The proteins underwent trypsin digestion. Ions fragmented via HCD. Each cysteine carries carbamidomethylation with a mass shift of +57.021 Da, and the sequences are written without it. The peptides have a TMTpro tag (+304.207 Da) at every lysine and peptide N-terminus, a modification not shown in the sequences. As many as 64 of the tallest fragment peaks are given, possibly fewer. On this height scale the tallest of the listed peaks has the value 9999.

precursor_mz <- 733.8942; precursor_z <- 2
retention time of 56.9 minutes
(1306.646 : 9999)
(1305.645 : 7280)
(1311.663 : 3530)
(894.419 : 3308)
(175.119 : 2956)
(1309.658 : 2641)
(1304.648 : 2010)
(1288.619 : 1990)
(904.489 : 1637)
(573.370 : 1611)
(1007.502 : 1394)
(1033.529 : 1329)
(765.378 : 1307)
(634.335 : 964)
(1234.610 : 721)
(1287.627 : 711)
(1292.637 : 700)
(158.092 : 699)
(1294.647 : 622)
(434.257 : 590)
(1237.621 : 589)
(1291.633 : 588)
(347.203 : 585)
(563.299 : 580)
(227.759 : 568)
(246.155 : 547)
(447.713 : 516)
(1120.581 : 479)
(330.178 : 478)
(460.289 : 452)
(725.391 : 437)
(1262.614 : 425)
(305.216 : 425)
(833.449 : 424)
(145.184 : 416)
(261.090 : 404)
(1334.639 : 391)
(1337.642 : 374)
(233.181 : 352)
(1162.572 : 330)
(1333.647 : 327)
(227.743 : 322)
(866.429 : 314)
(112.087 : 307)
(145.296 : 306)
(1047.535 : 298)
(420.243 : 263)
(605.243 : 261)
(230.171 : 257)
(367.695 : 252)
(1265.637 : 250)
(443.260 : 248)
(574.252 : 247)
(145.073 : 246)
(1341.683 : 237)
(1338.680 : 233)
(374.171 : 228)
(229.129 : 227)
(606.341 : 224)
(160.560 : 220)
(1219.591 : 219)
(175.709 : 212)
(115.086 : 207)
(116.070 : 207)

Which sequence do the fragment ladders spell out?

A precursor at m/z 733.8942 with charge 2+ means a neutral mass of 1465.774 Da.

y-ion series, C-terminus onward, starting at 19.018 (water plus a proton):
y1 175.119: +156.101 = R
y2 246.155: +71.036 = A
y3 347.203: +101.048 = T
y4 460.289: +113.086 = L/I
y5 573.370: +113.081 = L/I
y7 833.449: +260.079 = a gap (could be E + M, in either order)
y8 904.489: +71.040 = A
y9 1033.529: +129.040 = E
Between the last y ion and the whole peptide (MH+): 433.25 = E with the terminal +304.21

Series: b; read from: N-terminus; start: a proton (1.007):
b1 434.257: +433.250 = E with the terminal +304.21
b2 563.299: +129.042 = E
b3 634.335: +71.036 = A
b4 765.378: +131.043 = M
b5 894.419: +129.041 = E
b6 1007.502: +113.083 = L/I
b7 1120.581: +113.079 = L/I
What remains between the final b ion and the whole peptide (MH+, less water)? 328.19 = an unassigned stretch

The spectrum is assigned to EEAMEILTAR, calculated mass 1465.777 Da. The mass differences alone cannot distinguish L from I.

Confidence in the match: firm, 99%
Fragment matches: 175.119 = y1; 246.155 = y2; 347.203 = y3; 460.289 = y4; 573.370 = y5; 833.449 = y7; 904.489 = y8; 1033.529 = y9; 434.257 = b1; 563.299 = b2; 634.335 = b3; 765.378 = b4; 894.419 = b5; 1007.502 = b6; 1120.581 = b7; 158.092 = y1-NH3; 229.129 = y2-NH3; 330.178 = y3-NH3; 443.260 = y4-NH3; 606.341 = a3; 866.429 = a5; 374.171 = int MEI; 112.087 = immonium R-NH3; 305.216 = intact tag